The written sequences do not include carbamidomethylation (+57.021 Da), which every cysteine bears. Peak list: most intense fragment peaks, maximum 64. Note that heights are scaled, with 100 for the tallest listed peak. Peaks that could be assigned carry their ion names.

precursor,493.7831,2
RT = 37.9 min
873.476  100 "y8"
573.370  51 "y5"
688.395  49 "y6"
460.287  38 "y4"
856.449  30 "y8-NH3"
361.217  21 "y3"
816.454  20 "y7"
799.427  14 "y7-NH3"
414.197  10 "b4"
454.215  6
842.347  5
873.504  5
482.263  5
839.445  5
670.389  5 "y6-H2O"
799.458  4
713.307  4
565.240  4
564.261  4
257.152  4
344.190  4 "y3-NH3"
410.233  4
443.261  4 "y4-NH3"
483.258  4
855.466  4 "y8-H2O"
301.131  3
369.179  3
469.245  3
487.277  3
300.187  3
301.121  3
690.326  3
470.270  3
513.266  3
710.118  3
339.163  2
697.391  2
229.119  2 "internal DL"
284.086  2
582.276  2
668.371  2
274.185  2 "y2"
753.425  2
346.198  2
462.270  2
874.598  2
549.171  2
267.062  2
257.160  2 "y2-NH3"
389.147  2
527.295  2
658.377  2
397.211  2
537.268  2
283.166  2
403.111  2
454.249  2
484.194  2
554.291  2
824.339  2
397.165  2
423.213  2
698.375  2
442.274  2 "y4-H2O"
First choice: LGQDLVSVR (almost certain, 99%)
Mods: none; Formula: C42H75N13O14; Calculated mass: 985.5556 Da; Matched intensity: 72%; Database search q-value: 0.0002; Protein: Apolipoprotein A-I-like (LOC113116736, A0A6P6R606); Observed mass: 985.552 Da; Residues whose order the peaks leave open: V8-R9

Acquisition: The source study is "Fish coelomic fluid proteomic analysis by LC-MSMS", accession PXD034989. Proteins were cut into peptides with trypsin. Instrument | timsTOF Pro.